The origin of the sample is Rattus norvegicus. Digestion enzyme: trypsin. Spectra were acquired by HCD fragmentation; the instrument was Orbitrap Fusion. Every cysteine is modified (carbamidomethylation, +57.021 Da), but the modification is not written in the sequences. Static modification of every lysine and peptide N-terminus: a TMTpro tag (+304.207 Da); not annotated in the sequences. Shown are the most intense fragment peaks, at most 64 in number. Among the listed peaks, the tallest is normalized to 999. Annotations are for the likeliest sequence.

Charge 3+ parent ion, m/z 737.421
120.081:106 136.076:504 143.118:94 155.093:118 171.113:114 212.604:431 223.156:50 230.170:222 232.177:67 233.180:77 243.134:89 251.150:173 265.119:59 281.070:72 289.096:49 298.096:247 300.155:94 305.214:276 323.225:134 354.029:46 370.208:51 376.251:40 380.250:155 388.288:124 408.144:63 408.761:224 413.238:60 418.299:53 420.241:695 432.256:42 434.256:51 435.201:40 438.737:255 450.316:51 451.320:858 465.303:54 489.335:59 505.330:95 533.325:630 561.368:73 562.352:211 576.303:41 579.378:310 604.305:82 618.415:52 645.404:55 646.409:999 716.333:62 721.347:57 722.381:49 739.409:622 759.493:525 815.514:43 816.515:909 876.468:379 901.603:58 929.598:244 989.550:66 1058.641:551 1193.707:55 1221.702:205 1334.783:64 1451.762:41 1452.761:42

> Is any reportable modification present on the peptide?
No, none.

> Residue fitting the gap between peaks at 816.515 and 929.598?
The step is 113.083; leucine or isoleucine (L/I) has residue mass 113.084 and matches it.

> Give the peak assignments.
136.076 (imm. Y), 143.118 (internal LG-28), 171.113 (internal LG), 223.156 (internal LH-28), 243.134 (internal LE), 251.150 (internal LH), 289.096 (internal CQ), 298.096 (internal HC), 300.155 (internal GLE), 305.214 (tag ion), 370.208 (y(3)^2), 413.238 (internal LGLE), 420.241 (b(1)), 438.737 (y(4)^2), 451.320 (y(1)), 505.330 (a(2)), 533.325 (b(2)), 561.368 (y(2)-18), 562.352 (y(2)-17), 579.378 (y(2)), 618.415 (a(3)), 646.409 (b(3)), 722.381 (y(3)-17), 739.409 (y(3)), 759.493 (b(4)), 816.515 (b(5)), 876.468 (y(4)), 901.603 (a(6)), 929.598 (b(6)), 989.550 (y(5)), 1058.641 (b(7)), 1193.707 (a(8)), 1221.702 (b(8)), 1334.783 (b(9)), 1451.762 (y(9)), 1452.761 (y(9)+i)

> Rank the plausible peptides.
DIILGLEYLHCQK
Posterior probability: 99%
Lower-ranked matches: n/a

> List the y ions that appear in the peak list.
y1, y2, y3, y4, y5 and y9.